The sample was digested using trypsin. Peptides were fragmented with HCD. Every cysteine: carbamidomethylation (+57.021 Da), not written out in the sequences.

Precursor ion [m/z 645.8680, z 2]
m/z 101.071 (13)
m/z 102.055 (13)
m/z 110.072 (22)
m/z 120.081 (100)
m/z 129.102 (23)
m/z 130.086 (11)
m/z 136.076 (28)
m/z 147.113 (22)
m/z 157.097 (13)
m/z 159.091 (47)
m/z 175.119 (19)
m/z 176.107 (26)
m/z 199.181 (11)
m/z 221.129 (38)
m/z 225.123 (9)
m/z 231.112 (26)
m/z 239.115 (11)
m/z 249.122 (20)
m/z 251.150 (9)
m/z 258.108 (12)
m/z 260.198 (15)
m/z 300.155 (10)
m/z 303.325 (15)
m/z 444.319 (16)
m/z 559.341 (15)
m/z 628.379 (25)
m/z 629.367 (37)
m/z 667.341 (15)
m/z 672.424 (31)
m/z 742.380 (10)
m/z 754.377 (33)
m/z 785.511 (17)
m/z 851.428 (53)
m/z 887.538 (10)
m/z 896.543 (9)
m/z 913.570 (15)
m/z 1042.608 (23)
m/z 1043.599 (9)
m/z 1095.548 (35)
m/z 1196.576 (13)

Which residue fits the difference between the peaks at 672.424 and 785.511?
A gap of 113.087 fits leucine or isoleucine (L/I), residue mass 113.084.

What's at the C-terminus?
It is lysine (K).

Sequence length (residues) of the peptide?
Peptide length = 11 residues.

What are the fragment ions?
147.113 y1+ +K, 260.198 y2+ +L, 444.319 y4+ +LA, 559.341 y5+ +D, 672.424 y6+ +I, 785.511 y7+ +L, 913.570 y8+ +Q, 1042.608 y9+ +E, 249.122 b2+ +FT, 129.102 y1-H2O+, 130.086 y1-NH3+, 896.543 y8-NH3+, 231.112 b2-H2O+, 221.129 a2+, 258.108 internal-EQ, 300.155 internal-DLA, 101.071 imm. Q, 102.055 imm. E, 120.081 imm. F

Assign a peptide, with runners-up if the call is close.
FTEQLIDLALK (99%)